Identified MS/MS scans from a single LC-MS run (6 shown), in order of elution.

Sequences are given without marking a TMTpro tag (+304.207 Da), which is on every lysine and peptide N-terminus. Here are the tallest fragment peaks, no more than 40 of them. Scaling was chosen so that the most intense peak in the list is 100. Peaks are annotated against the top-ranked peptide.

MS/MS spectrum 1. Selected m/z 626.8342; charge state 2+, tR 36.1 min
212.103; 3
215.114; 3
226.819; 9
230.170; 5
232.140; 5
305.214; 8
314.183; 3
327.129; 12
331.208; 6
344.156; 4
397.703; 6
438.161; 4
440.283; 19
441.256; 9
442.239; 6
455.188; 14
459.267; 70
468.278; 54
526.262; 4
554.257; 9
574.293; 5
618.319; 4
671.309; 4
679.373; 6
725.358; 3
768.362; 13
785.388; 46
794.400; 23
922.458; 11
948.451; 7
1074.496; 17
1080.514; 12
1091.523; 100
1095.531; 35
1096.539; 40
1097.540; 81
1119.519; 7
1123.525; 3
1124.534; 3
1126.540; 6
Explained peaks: 232.140 = y2 +GR, 331.208 = y3 +V, 459.267 = y4 +Q, 574.293 = y5 +D, 785.388 = y7 +PN, 468.278 = b1 +Y, 679.373 = b3 +PN, 794.400 = b4 +D, 922.458 = b5 +Q, 215.114 = y2-NH3, 314.183 = y3-NH3, 441.256 = y4-H2O, 442.239 = y4-NH3, 671.309 = y6-NH3, 768.362 = y7-NH3, 440.283 = a1, 618.319 = p-NH3²⁺, 212.103 = internal-PN, 327.129 = internal-PND, 455.188 = internal-PNDQ, 554.257 = internal-PNDQV, 305.214 = whole tag
Rank 1: YPNDQVGR
Est. probability: 99%
PTMs: only the fixed ones

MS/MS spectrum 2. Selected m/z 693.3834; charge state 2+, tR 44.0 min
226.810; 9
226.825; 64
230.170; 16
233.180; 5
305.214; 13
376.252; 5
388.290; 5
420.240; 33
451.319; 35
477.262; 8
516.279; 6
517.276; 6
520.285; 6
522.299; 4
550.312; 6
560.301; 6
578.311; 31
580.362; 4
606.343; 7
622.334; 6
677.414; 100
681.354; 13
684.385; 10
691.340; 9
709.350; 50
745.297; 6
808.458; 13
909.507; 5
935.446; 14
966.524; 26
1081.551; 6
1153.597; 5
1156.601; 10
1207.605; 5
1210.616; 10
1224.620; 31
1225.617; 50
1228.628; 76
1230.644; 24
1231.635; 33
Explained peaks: 451.319 = y1 +K, 580.362 = y2 +E, 677.414 = y3 +P, 808.458 = y4 +M, 909.507 = y5 +T, 966.524 = y6 +G, 420.240 = b1 +D, 477.262 = b2 +G, 578.311 = b3 +T, 709.350 = b4 +M, 935.446 = b6 +PE, 560.301 = b3-H2O, 691.340 = b4-H2O, 550.312 = a3, 681.354 = a4, 305.214 = whole tag
Rank 1: DGTMPEK
Est. probability: 99%
PTMs: only the fixed ones

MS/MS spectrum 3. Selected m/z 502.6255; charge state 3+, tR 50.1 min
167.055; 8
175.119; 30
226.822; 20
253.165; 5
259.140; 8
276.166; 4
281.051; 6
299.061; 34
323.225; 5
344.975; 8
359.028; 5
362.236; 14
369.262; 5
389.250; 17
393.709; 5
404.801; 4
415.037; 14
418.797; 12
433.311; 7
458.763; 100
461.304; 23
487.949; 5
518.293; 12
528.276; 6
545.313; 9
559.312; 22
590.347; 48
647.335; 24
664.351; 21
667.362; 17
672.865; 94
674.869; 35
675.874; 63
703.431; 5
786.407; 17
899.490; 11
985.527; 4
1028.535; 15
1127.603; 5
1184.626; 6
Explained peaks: 175.119 = y1 +R, 276.166 = y2 +T, 389.250 = y3 +L, 518.293 = y4 +E, 647.335 = y5 +E, 458.763 = y7²⁺ +IR, 362.236 = b1 +G, 461.304 = b2 +V, 590.347 = b3 +E, 703.431 = b4 +I, 559.312 = b7²⁺ +REE, 259.140 = y2-NH3, 786.407 = y6-NH3, 393.709 = y6-NH3²⁺, 899.490 = y7-NH3, 1028.535 = y8-NH3, 1127.603 = y9-NH3, 433.311 = a2, 528.276 = internal-EIRE
Rank 1: GVEIREELTR
Est. probability: 99%
PTMs: only the fixed ones

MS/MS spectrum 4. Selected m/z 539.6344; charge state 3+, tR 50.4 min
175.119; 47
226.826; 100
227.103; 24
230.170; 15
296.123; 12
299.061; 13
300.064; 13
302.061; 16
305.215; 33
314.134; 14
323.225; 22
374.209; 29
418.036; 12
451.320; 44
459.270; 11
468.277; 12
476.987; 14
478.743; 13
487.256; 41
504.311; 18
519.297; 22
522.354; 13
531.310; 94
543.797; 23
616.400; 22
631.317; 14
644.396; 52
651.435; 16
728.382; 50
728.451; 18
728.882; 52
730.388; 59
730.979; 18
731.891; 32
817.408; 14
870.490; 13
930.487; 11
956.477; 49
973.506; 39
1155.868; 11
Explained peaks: 175.119 = y1 +R, 519.297 = y4 +TSR, 374.209 = y6²⁺ +VE, 973.506 = y8 +PE, 487.256 = y8²⁺, 543.797 = y9²⁺ +L, 531.310 = b2 +PE, 644.396 = b3 +L, 870.490 = b5 +PE, 631.317 = y5-NH3, 730.388 = y6-NH3, 956.477 = y8-NH3, 478.743 = y8-NH3²⁺, 616.400 = a3, 227.103 = internal-PE, 305.215 = whole tag
Rank 1: PELPEVETSRR
Est. probability: 98%
PTMs: only the fixed ones

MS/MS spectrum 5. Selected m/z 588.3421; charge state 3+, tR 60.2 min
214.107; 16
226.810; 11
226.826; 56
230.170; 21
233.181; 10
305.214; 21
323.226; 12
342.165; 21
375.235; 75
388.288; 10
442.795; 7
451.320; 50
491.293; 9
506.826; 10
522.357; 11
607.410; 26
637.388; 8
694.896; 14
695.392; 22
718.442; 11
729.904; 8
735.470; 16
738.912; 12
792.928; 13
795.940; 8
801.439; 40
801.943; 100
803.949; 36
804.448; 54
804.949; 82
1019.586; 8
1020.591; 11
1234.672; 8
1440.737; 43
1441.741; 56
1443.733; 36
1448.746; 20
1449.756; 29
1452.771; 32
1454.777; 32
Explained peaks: 375.235 = y3 +SLR, 442.795 = b2²⁺ +FK, 506.826 = b3²⁺ +Q, 637.388 = b5²⁺ +FN, 694.896 = b6²⁺ +D, 729.904 = b7-NH3²⁺, 305.214 = whole tag, 695.392 = b6²⁺ M+1
Rank 1: FKQFNDSLR
Est. probability: 90%
PTMs: only the fixed ones

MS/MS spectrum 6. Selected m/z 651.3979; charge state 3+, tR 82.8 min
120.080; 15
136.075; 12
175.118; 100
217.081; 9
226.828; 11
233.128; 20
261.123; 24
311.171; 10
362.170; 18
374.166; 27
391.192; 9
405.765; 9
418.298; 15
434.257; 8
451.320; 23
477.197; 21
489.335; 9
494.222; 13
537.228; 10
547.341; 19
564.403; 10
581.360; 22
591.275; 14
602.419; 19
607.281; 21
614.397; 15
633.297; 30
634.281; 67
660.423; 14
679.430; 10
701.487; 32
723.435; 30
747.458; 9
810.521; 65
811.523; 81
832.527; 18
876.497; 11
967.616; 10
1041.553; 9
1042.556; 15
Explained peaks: 451.320 = y1 +K, 564.403 = y2 +I, 679.430 = y3 +D, 489.335 = b2 +AL, 602.419 = b3 +I, 701.487 = b4 +V, 832.527 = b5 +M
Rank 1: ALIVMPTATADIK
Est. probability: 98%
PTMs: only the fixed ones
Likely interfering peptide: LYAASSSGVPVNLLVR (3+), giving 175.118 = y1, 581.360 = b2, 614.397 = y5, 723.435 = b4, 810.521 = y7, 1041.553 = b8

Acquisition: The protein sample was treated with trypsin for digestion. Instrument = Orbitrap Fusion Lumos.